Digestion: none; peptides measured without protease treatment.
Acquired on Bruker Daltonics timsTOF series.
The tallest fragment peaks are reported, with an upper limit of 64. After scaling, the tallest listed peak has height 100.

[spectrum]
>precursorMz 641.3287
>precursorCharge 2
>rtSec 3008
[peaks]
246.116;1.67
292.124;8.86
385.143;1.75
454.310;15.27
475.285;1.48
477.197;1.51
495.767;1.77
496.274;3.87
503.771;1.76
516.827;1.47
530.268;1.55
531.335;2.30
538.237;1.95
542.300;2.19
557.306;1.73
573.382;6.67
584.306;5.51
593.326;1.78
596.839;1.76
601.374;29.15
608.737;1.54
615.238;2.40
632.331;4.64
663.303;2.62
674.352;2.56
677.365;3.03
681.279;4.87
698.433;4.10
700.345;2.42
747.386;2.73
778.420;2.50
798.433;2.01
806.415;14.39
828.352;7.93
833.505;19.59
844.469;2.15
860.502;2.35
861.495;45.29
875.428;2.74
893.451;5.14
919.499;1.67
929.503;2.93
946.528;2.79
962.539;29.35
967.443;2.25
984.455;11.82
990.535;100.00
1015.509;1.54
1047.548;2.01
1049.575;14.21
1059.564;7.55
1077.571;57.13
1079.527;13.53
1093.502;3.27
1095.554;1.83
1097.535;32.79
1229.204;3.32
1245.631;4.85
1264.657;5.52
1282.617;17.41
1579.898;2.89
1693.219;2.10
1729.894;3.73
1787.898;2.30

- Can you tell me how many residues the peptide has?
  10 amino acid residues.

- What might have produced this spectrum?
  1. AILRFPYESW (0.99)

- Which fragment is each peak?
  {"y2": 292.12, "b4": 454.31, "int PYES": 477.20, "b8(2+)": 495.77, "a5": 573.38, "b5": 601.37, "precursor-H2O(2+)": 632.33, "y5": 681.28, "b6": 698.43, "y6": 828.35, "a7": 833.51, "b7-NH3": 844.47, "b7": 861.50, "a8": 962.54, "y7-NH3": 967.44, "y7": 984.46, "b8": 990.54, "a9": 1049.58, "b9-H2O": 1059.56, "b9": 1077.57, "y8-H2O": 1079.53, "y8": 1097.54}

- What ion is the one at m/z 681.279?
  Identity of m/z 681.279: y5 - the last 5 residues (PYESW), charge 1+.

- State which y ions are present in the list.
  y2, y5, y6, y7 and y8.